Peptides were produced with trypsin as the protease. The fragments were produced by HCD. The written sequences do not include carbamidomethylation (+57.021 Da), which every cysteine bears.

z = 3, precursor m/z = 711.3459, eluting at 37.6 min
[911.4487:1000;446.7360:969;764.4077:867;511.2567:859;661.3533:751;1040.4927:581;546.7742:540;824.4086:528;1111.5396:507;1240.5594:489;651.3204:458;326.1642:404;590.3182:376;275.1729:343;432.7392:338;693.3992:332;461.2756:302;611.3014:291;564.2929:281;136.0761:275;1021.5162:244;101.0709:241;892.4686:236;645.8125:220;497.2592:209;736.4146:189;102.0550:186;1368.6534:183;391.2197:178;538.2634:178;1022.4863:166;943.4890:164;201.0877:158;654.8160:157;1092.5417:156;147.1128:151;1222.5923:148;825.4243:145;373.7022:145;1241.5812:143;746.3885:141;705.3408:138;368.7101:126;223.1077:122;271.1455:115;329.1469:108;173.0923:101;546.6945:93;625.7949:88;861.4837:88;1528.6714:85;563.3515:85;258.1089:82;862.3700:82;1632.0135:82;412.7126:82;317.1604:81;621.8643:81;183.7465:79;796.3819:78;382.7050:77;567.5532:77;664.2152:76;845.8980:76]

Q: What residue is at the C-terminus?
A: K = lysine.

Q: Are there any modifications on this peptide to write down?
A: Yes, this peptide has acetylation on the N-terminus.

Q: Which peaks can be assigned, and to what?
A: 101.0709 [imm Q]; 102.0550 [imm E]; 136.0761 [imm Y]; 147.1128 [y1]; 173.0923 [internal-EA-CO]; 201.0877 [internal-EA]; 258.1089 [internal-QE]; 275.1729 [y3]; 317.1604 [b5-H2O++]; 326.1642 [b5++]; 329.1469 [internal-QEA]; 373.7022 [b6-H2O++]; 382.7050 [b6++]; 412.7126 [y8++]; 446.7360 [b7++]; 461.2756 [y5]; 511.2567 [b8++]; 538.2634 [b9-NH3++]; 546.7742 [b9++]; 564.2929 [b4]; 590.3182 [y6]; 611.3014 [b10++]; 645.8125 [b11-H2O++]; 651.3204 [b5]; 654.8160 [b11++]; 661.3533 [y7]; 705.3408 [precursor-H2O+++]; 736.4146 [a6]; 746.3885 [b6-H2O]; 764.4077 [b6]; 824.4086 [y8]; 892.4686 [b7]; 911.4487 [y9]; 1021.5162 [b8]; 1022.4863 [y10-H2O]; 1040.4927 [y10]; 1092.5417 [b9]; 1111.5396 [y11]; 1240.5594 [y12]; 1368.6534 [y13]

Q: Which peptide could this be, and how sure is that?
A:
1) (ac)-ERHVSIQEAESYAESVGAK | very strong, 99%

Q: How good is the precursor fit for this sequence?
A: Theoretical m/z = 711.3467, thus error = -1.1 ppm.

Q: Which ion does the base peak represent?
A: The peak at m/z 911.4487 is y9: the last 9 residues (SYAESVGAK), charge 1+.

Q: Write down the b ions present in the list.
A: b4, b5, b6, b7, b8, b9, b10 and b11.

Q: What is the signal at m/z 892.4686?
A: It is b7 at m/z 892.4686: the first 7 residues (ERHVSIQ), charge 1+.